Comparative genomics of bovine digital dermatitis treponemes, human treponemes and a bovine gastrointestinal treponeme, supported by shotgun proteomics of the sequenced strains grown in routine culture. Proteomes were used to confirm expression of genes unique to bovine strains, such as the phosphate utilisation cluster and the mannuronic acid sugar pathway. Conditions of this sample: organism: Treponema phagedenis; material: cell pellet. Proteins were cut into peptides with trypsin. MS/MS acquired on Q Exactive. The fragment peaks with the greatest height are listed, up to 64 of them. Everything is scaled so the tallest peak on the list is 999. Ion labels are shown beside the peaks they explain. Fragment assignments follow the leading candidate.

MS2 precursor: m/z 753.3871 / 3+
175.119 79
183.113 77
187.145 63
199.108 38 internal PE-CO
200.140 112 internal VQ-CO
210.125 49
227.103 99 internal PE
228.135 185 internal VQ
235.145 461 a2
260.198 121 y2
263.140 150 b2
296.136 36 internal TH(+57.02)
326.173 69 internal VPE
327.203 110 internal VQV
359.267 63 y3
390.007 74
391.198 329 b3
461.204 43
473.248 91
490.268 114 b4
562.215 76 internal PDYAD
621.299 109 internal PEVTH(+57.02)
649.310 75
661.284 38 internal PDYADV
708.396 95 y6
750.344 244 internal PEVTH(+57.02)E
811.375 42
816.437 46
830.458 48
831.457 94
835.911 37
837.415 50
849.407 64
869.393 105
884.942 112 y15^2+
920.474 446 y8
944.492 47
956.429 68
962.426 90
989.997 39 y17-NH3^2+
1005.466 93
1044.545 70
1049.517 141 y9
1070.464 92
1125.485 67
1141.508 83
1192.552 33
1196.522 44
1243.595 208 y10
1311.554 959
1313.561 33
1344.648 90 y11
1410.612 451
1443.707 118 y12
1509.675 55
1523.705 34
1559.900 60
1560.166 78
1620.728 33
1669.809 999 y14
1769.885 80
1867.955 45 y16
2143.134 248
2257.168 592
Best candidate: YVQVVPEVTH(+57.02)EPDYADVIK, probability 0.90
Modified residues: carbamidomethylation on H10
Intensity explained: 52%
Bonds covered: 12 of 18
Measured neutral mass: 2257.139 Da